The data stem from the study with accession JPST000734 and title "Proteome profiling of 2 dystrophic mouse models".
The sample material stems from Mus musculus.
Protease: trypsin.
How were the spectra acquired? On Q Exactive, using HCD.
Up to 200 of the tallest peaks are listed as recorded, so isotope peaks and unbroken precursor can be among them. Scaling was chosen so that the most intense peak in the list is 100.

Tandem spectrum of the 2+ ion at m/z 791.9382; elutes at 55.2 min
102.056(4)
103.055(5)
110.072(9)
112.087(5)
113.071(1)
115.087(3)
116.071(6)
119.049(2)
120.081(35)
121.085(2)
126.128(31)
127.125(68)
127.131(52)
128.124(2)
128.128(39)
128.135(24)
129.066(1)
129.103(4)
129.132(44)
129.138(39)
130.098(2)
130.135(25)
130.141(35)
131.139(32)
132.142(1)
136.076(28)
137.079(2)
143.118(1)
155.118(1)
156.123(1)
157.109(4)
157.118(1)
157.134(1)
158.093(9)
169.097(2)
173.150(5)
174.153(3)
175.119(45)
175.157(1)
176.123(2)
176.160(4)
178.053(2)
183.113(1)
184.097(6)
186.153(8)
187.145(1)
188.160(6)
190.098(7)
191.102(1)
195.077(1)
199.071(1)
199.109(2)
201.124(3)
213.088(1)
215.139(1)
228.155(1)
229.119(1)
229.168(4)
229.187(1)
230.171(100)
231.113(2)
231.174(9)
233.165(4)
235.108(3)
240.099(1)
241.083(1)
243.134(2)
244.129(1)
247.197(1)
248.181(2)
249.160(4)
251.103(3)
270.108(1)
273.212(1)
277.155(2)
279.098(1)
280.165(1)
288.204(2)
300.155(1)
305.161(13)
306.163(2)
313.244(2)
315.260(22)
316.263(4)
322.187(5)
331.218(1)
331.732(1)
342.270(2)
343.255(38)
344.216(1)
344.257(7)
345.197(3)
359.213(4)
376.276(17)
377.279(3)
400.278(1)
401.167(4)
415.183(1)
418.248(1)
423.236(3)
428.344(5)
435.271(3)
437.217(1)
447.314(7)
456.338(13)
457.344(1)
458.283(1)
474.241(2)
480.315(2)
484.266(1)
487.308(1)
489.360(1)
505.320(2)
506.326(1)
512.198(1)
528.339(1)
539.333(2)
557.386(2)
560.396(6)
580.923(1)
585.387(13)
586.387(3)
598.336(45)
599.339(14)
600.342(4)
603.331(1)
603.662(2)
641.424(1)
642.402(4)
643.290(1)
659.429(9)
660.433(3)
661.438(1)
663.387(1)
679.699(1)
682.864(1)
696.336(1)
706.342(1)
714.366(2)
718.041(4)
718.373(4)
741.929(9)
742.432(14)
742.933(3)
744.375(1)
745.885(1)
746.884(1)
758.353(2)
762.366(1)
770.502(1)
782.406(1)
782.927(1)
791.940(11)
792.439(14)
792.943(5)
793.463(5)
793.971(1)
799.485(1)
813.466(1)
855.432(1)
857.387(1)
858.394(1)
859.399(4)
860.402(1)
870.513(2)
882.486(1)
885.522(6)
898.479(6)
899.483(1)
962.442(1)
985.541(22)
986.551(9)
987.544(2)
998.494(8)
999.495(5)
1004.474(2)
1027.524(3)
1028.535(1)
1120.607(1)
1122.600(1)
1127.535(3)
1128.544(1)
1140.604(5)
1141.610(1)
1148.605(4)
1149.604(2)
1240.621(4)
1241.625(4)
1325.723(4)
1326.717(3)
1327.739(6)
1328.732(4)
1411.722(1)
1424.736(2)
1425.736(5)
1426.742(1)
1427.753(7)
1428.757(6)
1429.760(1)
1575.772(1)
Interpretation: [TMT6plex]-LLEGK[Succinyl]DYIFR
Estimated confidence: 90%
Alternatives: none close
Modified residues: a TMT 6/10/11-plex tag on the N-terminus and succinylation on K5
Precursor mass error: +0.8 ppm
Cleavages seen: 9 of 9
Source protein: Titin (Ttn, A2ASS6)
Residues: 18765-18774
Identified fragments: intact tag at 230.171, reporter ion at 127.125, reporter ion at 127.131, y_1 at 175.119, y_4 at 598.336, reporter ion at 129.132, reporter ion at 128.128, reporter ion at 129.138, b_1 at 343.255, imm. F at 120.081, reporter ion at 130.141, reporter ion at 131.139, reporter ion at 126.128, imm. Y at 136.076, reporter ion at 130.135, reporter ion at 128.135, a_1 at 315.260, b_6 at 985.541, y_4 iso1 at 599.339, p++ iso1 at 792.439, b_3 at 585.387, b_2 at 456.338, y_2-NH3 at 305.161, p++ at 791.940, b_6 iso1 at 986.551, y_1-NH3 at 158.093, intact tag iso1 at 231.174, y_7 at 998.494, b_1 iso1 at 344.257, imm. R-NH3 at 112.087, p++ iso2 at 792.943, y_2 at 322.187, a_2 at 428.344, y_7 iso1 at 999.495, y_9 at 1240.621, b_4 at 642.402, y_4 iso2 at 600.342, y_9 iso1 at 1241.625, imm. E at 102.056, int YI-CO at 249.160, y_1-H2O at 157.109, b_7 at 1148.605, int GK[Succinyl]D at 401.167, a_1 iso1 at 316.263, b_3 iso1 at 586.387, y_3 at 435.271, int DY-CO at 251.103, y_8 at 1127.535, b_5 at 870.513, int LE at 243.134, int YI at 277.155, y_2-NH3 iso1 at 306.163, a_3 at 557.386, b_7 iso1 at 1149.604, reporter ion at 128.124, imm. Y iso1 at 137.079, y_1 iso1 at 176.123, imm. F iso1 at 121.085, y_8 iso1 at 1128.544, int LE-CO at 215.139, y_5-NH3 at 696.336, y_3-NH3 at 418.248, reporter ion iso1 at 132.142, a_7 at 1120.607, b_6-H2O++ at 484.266, b_2 iso1 at 457.344, p-H2O++ at 782.927, int EGK[Succinyl] at 415.183, int LEG at 300.155, int DY at 279.098